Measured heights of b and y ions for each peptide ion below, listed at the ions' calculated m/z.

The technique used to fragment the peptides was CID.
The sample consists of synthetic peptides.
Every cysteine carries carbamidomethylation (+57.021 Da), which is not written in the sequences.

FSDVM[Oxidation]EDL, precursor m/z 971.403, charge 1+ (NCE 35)
<peaks>
350.1347 (0.023) "b3";
376.1714 (0.034) "y3";
449.2031 (0.089) "b4";
523.2068 (0.428) "y4";
596.2385 (0.296) "b5";
622.2753 (0.073) "y5";
725.2811 (0.395) "b6";
737.3022 (0.051) "y6";
824.3342 (0.018) "y7";
840.3080 (1.000) "b7"
</peaks>

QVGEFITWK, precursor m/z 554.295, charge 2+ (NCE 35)
<peaks>
228.1343 (0.107) "b2";
274.1656 (0.006) "y4++";
285.1557 (0.002) "b3";
333.1921 (0.134) "y2";
412.2211 (0.004) "y6++";
414.1983 (0.020) "b4";
434.2398 (0.789) "y3";
440.7318 (0.165) "y7++";
490.2660 (0.031) "y8++";
547.3239 (0.348) "y4";
674.3508 (0.030) "b6";
694.3923 (1.000) "y5";
775.3985 (0.010) "b7";
823.4349 (0.029) "y6";
880.4564 (0.504) "y7";
961.4778 (0.039) "b8";
979.5247 (0.054) "y8"
</peaks>

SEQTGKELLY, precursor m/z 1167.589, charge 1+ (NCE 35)
<peaks>
345.1405 (0.005) "b3";
408.2493 (0.002) "y3";
446.1881 (0.031) "b4";
503.2096 (0.032) "b5";
537.2919 (0.001) "y4";
631.3046 (0.076) "b6";
665.3868 (0.026) "y5";
722.4083 (0.042) "y6";
760.3472 (0.218) "b7";
823.4560 (0.056) "y7";
873.4312 (0.378) "b8";
951.5146 (0.069) "y8";
986.5153 (1.000) "b9";
1080.5571 (0.002) "y9"
</peaks>

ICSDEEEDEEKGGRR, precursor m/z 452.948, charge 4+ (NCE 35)
<peaks>
130.0854 (0.003) "y3+++";
175.1190 (0.018) "y1";
194.6244 (0.001) "y3++";
223.1351 (0.010) "y4++";
234.8050 (0.003) "y6+++";
274.1220 (0.122) "b2";
277.8192 (0.010) "y7+++";
287.1826 (0.071) "y5++";
316.1616 (0.071) "y8+++";
331.2201 (0.001) "y2";
351.7039 (0.040) "y6++";
359.1758 (0.054) "y9+++";
361.1540 (0.019) "b3";
388.2415 (0.002) "y3";
402.1899 (0.036) "y10+++";
416.2252 (0.110) "y7++";
445.2041 (0.034) "y11+++";
445.2630 (0.034) "y4";
473.7387 (0.177) "y8++";
476.1810 (0.048) "b4";
483.5464 (0.034) "y12+++";
512.5571 (1.000) "y13+++";
538.2599 (0.265) "y9++";
573.3580 (0.003) "y5";
602.7812 (0.112) "y10++";
605.2236 (0.087) "b5";
667.3026 (0.132) "y11++";
682.7615 (0.001) "b11++";
724.8160 (0.044) "y12++";
734.2662 (0.034) "b6";
768.3320 (0.012) "y13++";
848.3474 (0.001) "y14++";
863.3087 (0.010) "b7";
946.4701 (0.001) "y8";
978.3357 (0.007) "b8";
1107.3783 (0.001) "b9";
1236.4209 (0.001) "b10"
</peaks>

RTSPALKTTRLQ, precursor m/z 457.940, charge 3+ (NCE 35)
<peaks>
147.0764 (0.023) "y1";
173.0977 (0.004) "b3++";
208.6344 (0.001) "y3++";
221.6241 (0.010) "b4++";
257.1426 (0.006) "b5++";
258.1561 (0.005) "b2";
259.1583 (0.002) "y4++";
260.1605 (0.017) "y2";
309.6821 (0.030) "y5++";
313.6847 (0.018) "b6++";
345.1881 (0.042) "b3";
373.7296 (0.176) "y6++";
377.7321 (0.019) "b7++";
416.2616 (0.042) "y3";
428.2560 (0.093) "b8++";
430.2716 (0.063) "y7++";
442.2408 (0.019) "b4";
465.7902 (0.002) "y8++";
513.2780 (0.420) "b5";
514.3166 (0.125) "y9++";
517.3093 (0.249) "y4";
556.8304 (0.050) "b10++";
557.8326 (0.041) "y10++";
608.3564 (0.026) "y11++";
613.3724 (0.111) "b11++";
618.3569 (1.000) "y5";
626.3621 (0.820) "b6";
746.4519 (0.150) "y6";
754.4570 (0.082) "b7";
855.5047 (0.001) "b8";
859.5359 (0.011) "y7";
930.5731 (0.002) "y8";
956.5524 (0.001) "b9";
1027.6259 (0.002) "y9";
1114.6578 (0.001) "y10"
</peaks>

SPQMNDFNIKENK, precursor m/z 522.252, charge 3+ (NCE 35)
<peaks>
147.1128 (0.001) "y1";
185.0921 (0.123) "b2";
195.6028 (0.011) "y3++";
261.1557 (0.240) "y2";
313.1506 (0.059) "b3";
316.1923 (0.037) "y5++";
373.2138 (0.111) "y6++";
390.1983 (0.091) "y3";
444.1911 (0.102) "b4";
446.7480 (0.945) "y7++";
504.2614 (0.516) "y8++";
518.2933 (0.008) "y4";
558.2341 (0.044) "b5";
561.2829 (0.533) "y9++";
588.2793 (0.034) "b10++";
626.8032 (0.898) "y10++";
631.3774 (0.105) "y5";
652.8006 (0.279) "b11++";
673.2610 (0.457) "b6";
690.8325 (1.000) "y11++";
739.3588 (0.072) "y12++";
745.4203 (0.061) "y6";
820.3294 (0.021) "b7";
892.4887 (0.035) "y7";
934.3723 (0.048) "b8";
1007.5156 (0.003) "y8";
1047.4564 (0.034) "b9";
1121.5586 (0.014) "y9";
1175.5514 (0.005) "b10"
</peaks>

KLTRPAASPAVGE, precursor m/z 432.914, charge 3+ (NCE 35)
<peaks>
148.0604 (0.058) "y1";
172.1206 (0.001) "b3++";
205.0819 (0.216) "y2";
242.1863 (0.001) "b2";
250.1712 (0.001) "b4++";
304.1503 (0.062) "y3";
343.2340 (0.001) "b3";
369.7347 (0.001) "b7++";
375.1874 (0.002) "y4";
413.2507 (0.008) "b8++";
461.7771 (0.002) "b9++";
472.2402 (0.002) "y5";
477.7538 (0.001) "y10++";
497.2956 (0.296) "b10++";
499.3351 (0.001) "b4";
546.8298 (1.000) "b11++";
559.2722 (0.001) "y6";
575.3406 (0.362) "b12++";
584.8196 (0.007) "y12++";
630.3093 (0.001) "y7";
667.4250 (0.001) "b6";
701.3464 (0.001) "y8";
738.4621 (0.001) "b7";
798.3992 (0.001) "y9";
825.4941 (0.001) "b8"
</peaks>

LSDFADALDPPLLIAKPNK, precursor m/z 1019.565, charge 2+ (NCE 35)
<peaks>
316.1503 (0.002) "b3";
358.2085 (0.024) "y3";
463.2187 (0.007) "b4";
486.3035 (0.018) "y4";
497.3264 (0.001) "y9++";
534.2559 (0.024) "b5";
545.8528 (0.010) "y10++";
557.3406 (0.024) "y5";
603.3663 (0.006) "y11++";
649.2828 (0.038) "b6";
670.4246 (0.022) "y6";
695.4268 (0.006) "y13++";
720.3199 (0.071) "b7";
752.9403 (0.013) "y14++";
783.5087 (0.020) "y7";
788.4589 (0.016) "y15++";
833.4039 (0.078) "b8";
861.9931 (0.039) "y16++";
889.4904 (0.005) "b17++";
896.5928 (0.011) "y8";
919.5065 (0.015) "y17++";
946.5118 (0.010) "b18++";
948.4309 (0.282) "b9";
993.6455 (0.017) "y9";
1045.4836 (0.002) "b10";
1090.6982 (1.000) "y10";
1142.5364 (0.002) "b11";
1205.7252 (0.147) "y11";
1255.6205 (0.016) "b12";
1318.8093 (0.051) "y12";
1368.7046 (0.023) "b13";
1389.8464 (0.046) "y13";
1481.7886 (0.022) "b14";
1504.8734 (0.020) "y14";
1552.8257 (0.012) "b15";
1575.9105 (0.008) "y15";
1680.9207 (0.009) "b16";
1722.9789 (0.001) "y16";
1777.9735 (0.001) "b17";
1892.0164 (0.001) "b18"
</peaks>

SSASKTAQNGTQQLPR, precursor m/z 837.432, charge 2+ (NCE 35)
<peaks>
246.1084 (0.002) "b3";
272.1717 (0.251) "y2";
333.1405 (0.072) "b4";
381.1931 (0.006) "b8++";
385.2558 (0.153) "y3";
438.2145 (0.015) "b9++";
457.2462 (0.007) "y8++";
461.2354 (0.132) "b5";
466.7253 (0.009) "b10++";
513.3143 (0.193) "y4";
517.2491 (0.012) "b11++";
562.2831 (0.221) "b6";
581.2784 (0.007) "b12++";
607.3178 (0.016) "y11++";
633.3203 (0.172) "b7";
641.3729 (0.207) "y5";
645.3077 (0.007) "b13++";
671.3653 (0.271) "y12++";
701.8497 (0.031) "b14++";
714.8813 (0.286) "y13++";
742.4206 (0.161) "y6";
750.3761 (0.295) "b15++";
750.3999 (0.295) "y14++";
761.3788 (0.243) "b8";
799.4421 (0.878) "y7";
875.4218 (0.122) "b9";
913.4850 (0.621) "y8";
932.4432 (0.027) "b10";
1033.4908 (0.050) "b11";
1041.5436 (0.457) "y9";
1112.5807 (0.764) "y10";
1161.5494 (0.051) "b12";
1213.6284 (1.000) "y11";
1289.6080 (0.093) "b13";
1341.7234 (0.055) "y12";
1402.6921 (0.287) "b14";
1428.7554 (0.022) "y13";
1499.7449 (0.038) "b15";
1499.7925 (0.038) "y14";
1586.8245 (0.005) "y15"
</peaks>

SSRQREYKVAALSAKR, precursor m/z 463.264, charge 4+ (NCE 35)
<peaks>
166.0899 (0.008) "b3++";
175.0713 (0.262) "b2";
175.1190 (0.262) "y1";
187.6292 (0.032) "y3++";
192.1272 (0.001) "y5+++";
205.7822 (0.001) "b5+++";
230.1192 (0.004) "b4++";
231.1452 (0.117) "y4++";
239.4853 (0.040) "y7+++";
272.5081 (0.060) "y8+++";
287.6872 (0.077) "y5++";
303.1509 (0.089) "b7+++";
303.2139 (0.089) "y2";
308.1697 (0.054) "b5++";
315.2064 (0.033) "y9+++";
323.2057 (0.066) "y6++";
331.1725 (0.036) "b3";
345.8492 (0.017) "b8+++";
358.7243 (0.087) "y7++";
369.5609 (0.199) "y10+++";
372.6910 (0.296) "b6++";
374.2510 (0.261) "y3";
378.8720 (0.133) "b9+++";
402.5510 (0.158) "b10+++";
408.2585 (0.096) "y8++";
412.5751 (0.077) "y11+++";
426.2301 (0.165) "b11+++";
454.2227 (1.000) "b7++";
463.9247 (0.007) "b12+++";
472.3060 (0.033) "y9++";
507.2950 (0.068) "y13+++";
518.2701 (0.321) "b8++";
553.8376 (0.345) "y10++";
559.3128 (0.201) "b15+++";
559.3287 (0.201) "y14+++";
567.8044 (0.198) "b9++";
574.3671 (0.328) "y5";
588.3394 (0.055) "y15+++";
603.3229 (0.332) "b10++";
615.3322 (0.101) "b5";
618.3589 (0.061) "y11++";
638.8415 (0.508) "b11++";
645.4042 (0.141) "y6";
695.3835 (0.116) "b12++";
716.4413 (0.053) "y7";
738.8995 (0.022) "b13++";
744.3748 (0.006) "b6";
760.4388 (0.016) "y13++";
774.4181 (0.067) "b14++";
815.5098 (0.010) "y8";
838.4656 (0.002) "b15++";
838.4894 (0.002) "y14++";
907.4380 (0.001) "b7";
1106.6681 (0.001) "y10"
</peaks>

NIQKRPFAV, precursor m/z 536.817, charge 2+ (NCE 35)
<peaks>
189.1234 (0.022) "y2";
228.1343 (0.277) "b2";
295.1765 (0.005) "y5++";
336.1918 (0.044) "y3";
356.1928 (0.271) "b3";
359.2239 (0.010) "y6++";
369.2245 (0.014) "b6++";
423.2532 (0.425) "y7++";
433.2445 (0.318) "y4";
442.7587 (0.090) "b7++";
478.2773 (0.600) "b8++";
479.7953 (0.464) "y8++";
589.3456 (0.535) "y5";
640.3889 (0.461) "b5";
717.4406 (0.669) "y6";
737.4417 (0.024) "b6";
845.4992 (1.000) "y7";
884.5101 (0.024) "b7";
955.5472 (0.034) "b8";
958.5833 (0.009) "y8"
</peaks>